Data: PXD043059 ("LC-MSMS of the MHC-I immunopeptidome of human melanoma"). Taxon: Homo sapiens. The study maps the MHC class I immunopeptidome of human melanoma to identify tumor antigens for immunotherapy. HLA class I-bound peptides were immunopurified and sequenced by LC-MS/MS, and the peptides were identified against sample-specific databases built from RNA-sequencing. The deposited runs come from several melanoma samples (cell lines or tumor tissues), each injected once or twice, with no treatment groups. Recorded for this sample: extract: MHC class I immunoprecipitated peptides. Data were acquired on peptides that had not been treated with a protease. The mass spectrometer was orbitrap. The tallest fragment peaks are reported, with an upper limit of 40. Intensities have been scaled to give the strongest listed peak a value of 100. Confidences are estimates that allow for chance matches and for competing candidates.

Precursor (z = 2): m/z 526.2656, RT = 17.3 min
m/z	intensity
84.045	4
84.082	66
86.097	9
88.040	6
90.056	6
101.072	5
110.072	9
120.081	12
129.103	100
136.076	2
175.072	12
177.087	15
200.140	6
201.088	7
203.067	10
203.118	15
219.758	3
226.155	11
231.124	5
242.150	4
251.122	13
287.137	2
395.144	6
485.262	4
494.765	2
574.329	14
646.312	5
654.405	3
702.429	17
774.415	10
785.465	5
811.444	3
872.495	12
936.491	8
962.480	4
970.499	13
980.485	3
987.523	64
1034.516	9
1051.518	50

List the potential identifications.
* DSM[Oxidation]KRLQSA (confidence 0.99)

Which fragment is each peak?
{"90.06": "y1", "177.09": "y2", "574.33": "y5", "702.43": "y6", "936.49": "y8", "203.07": "b2", "962.48": "b8", "287.14": "y3-H2O", "785.47": "y7-CH4SO", "872.50": "y8-CH4SO", "811.44": "b7-CH4SO", "88.04": "a1", "175.07": "a2", "1051.52": "prec", "84.05": "immonium Q-NH3", "84.08": "immonium K-NH3", "86.10": "immonium L/I", "101.07": "immonium Q"}

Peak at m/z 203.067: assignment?
The identity of the m/z 203.067 peak is b2: the first 2 residues (DS), charge 1+.

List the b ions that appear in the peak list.
b2 and b8.

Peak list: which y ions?
y1, y2, y5, y6 and y8.

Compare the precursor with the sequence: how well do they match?
The error is +3.7 ppm relative to the theoretical m/z of 526.2637.